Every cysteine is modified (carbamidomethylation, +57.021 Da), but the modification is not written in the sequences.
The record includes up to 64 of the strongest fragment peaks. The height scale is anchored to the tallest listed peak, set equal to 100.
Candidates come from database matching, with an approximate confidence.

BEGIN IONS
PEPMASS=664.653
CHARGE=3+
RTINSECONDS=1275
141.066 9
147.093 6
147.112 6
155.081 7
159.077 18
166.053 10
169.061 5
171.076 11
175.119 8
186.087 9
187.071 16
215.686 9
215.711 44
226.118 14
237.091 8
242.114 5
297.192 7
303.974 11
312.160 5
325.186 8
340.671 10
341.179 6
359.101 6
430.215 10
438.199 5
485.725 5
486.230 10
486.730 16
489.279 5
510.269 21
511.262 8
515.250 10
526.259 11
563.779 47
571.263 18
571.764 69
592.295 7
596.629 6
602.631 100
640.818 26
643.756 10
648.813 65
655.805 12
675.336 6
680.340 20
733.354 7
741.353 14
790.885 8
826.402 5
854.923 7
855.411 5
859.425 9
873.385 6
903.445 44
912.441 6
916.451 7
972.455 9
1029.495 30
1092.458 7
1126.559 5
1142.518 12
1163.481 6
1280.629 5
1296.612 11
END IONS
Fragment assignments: {"159.077": "a2", "169.061": "b2-H2O", "175.119": "y1", "187.071": "b2", "226.118": "int PGA", "242.114": "int GPS", "325.186": "int PGAV", "430.215": "y8^2+", "438.199": "int P[Oxidation]GPP[Oxidation]G", "489.279": "y4", "510.269": "int PGAVGQ", "515.250": "y10^2+", "563.779": "y11^2+", "592.295": "y12^2+", "602.631": "y19^3+", "648.813": "y13^2+", "675.336": "y6", "741.353": "y15^2+", "790.885": "y16^2+", "826.402": "y17^2+", "854.923": "y18^2+", "859.425": "y8", "903.445": "y19^2+", "916.451": "y9", "1029.495": "y10", "1126.559": "y11", "1296.612": "y13"}
Likeliest peptide: GEPGAVGQP[Oxidation]GPP[Oxidation]GPSGEEGKR
Certainty: 75%
Alternatives: none found

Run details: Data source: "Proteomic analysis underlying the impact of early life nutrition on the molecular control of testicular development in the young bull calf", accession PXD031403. Taxon: Bos taurus. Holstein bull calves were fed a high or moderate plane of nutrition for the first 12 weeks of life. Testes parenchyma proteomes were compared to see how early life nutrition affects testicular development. Experimental condition: material: testes parenchyma. The proteins had been digested by trypsin. Instrument: Q Exactive, HCD.